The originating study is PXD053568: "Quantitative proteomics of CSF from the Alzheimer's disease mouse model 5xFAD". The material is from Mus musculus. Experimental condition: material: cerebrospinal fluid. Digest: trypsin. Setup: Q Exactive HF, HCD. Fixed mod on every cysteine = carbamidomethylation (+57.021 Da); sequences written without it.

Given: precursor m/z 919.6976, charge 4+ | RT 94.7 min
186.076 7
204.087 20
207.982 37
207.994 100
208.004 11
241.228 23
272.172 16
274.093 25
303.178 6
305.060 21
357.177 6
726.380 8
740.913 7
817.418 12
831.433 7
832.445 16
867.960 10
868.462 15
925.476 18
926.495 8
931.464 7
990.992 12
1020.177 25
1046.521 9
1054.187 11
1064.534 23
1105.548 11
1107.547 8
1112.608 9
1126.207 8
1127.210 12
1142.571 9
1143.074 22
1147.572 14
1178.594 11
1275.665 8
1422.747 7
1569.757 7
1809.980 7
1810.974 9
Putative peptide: ADIGCTPGSGKNYAGVFMDAGLAFKTSQGLQTEQR
Posterior probability: 90%
Next best: none in contention
PTMs: only the fixed ones; Precursor mass error: +4.2 ppm; Bonds covered: 15 of 34; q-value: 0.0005; Protein match: Complement C3 (C3, P01027); Location: 622-656; Precursor neutral mass: 3674.761 Da; Order not shown by the fragments: A1-I3, C5-T6, P7-A14, G15-V16, G21-A23, S27-Q28, G29-E33, Q34-R35
Peak identities:
303.178,y2
831.433,y7
1046.521,y9
1147.572,y10
1275.665,y11
1422.747,y12
832.445,y15^2
867.960,y16^2
925.476,y17^2
990.992,y18^2
1064.534,y19^2
1142.571,y21^2
1020.177,y29^3
1126.207,y32^3
357.177,b4
1105.548,y20-NH3^2
868.462,y16^2 iso1
1143.074,y21^2 iso1